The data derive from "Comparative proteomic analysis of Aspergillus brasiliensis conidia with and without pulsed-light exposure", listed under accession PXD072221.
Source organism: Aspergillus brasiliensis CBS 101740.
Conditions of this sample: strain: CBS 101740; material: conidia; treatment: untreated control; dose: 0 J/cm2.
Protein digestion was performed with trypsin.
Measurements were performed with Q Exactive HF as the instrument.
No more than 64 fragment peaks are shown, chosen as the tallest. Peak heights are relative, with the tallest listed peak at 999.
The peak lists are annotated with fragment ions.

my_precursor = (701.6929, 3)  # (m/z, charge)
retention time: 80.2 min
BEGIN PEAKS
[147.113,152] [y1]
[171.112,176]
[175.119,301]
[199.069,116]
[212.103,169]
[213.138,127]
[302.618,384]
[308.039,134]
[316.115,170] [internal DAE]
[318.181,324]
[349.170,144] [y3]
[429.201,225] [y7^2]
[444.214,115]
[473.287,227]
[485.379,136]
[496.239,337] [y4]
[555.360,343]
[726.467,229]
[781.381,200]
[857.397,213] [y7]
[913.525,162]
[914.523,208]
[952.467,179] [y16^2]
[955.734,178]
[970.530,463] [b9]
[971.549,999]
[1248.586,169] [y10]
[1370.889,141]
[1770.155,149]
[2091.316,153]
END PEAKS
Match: AKDAELVKDYLDFVFSDK
Posterior probability: 0.90
Formula: C97H147N21O31
Error: -0.2 ppm
Share of listed intensity explained: 29%
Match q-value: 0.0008
Protein match: Aminopeptidase (ASPBRDRAFT_45582, A0A1L9UCC8)
Neutral mass: 2102.057 Da